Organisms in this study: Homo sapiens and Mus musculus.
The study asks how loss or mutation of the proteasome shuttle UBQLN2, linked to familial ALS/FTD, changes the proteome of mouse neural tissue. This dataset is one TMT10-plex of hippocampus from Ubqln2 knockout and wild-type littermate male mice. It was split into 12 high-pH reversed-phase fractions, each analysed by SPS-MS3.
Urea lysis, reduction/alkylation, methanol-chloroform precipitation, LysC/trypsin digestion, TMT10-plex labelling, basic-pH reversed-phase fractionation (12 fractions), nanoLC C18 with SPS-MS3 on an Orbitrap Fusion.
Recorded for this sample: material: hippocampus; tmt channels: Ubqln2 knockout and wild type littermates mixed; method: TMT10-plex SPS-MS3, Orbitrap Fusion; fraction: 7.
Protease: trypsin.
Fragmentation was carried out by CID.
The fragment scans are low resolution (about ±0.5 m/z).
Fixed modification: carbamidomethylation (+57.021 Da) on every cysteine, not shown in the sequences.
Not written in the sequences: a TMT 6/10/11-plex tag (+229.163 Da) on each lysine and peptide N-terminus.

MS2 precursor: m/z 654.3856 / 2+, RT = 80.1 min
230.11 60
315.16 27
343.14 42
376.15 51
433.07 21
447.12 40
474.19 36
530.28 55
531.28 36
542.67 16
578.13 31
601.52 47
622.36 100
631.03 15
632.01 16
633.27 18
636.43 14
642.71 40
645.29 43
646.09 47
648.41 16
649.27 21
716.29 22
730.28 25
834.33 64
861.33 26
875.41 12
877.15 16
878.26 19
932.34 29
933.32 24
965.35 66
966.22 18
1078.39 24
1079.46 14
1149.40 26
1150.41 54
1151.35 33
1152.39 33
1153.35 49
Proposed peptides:
1) LMGQAMAK (confidence 99%)
Modified residues: only the fixed ones
Molecular formula: C51[13C]8H104N12[15N]2O14S2
Monoisotopic mass: 1306.7507 Da
Explained intensity: 42%
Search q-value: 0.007
Observed mass: 1306.757 Da
Fragment annotation:
230.11 60 unassigned
315.16 27 a1
343.14 42 b1
376.15 51 y1
433.07 21 unassigned
447.12 40 y2
474.19 36 b2
530.28 55 unassigned
531.28 36 unassigned
542.67 16 unassigned
578.13 31 y3
601.52 47 unassigned
622.36 100 unassigned
631.03 15 unassigned
632.01 16 unassigned
633.27 18 unassigned
636.43 14 unassigned
642.71 40 unassigned
645.29 43 precursor-H2O²⁺
646.09 47 precursor-NH3²⁺
648.41 16 unassigned
649.27 21 y4
716.29 22 unassigned
730.28 25 b5
834.33 64 y6
861.33 26 b6
875.41 12 unassigned
877.15 16 unassigned
878.26 19 unassigned
932.34 29 b7
933.32 24 unassigned
965.35 66 y7
966.22 18 y7 13C
1078.39 24 unassigned
1079.46 14 unassigned
1149.40 26 unassigned
1150.41 54 unassigned
1151.35 33 unassigned
1152.39 33 unassigned
1153.35 49 unassigned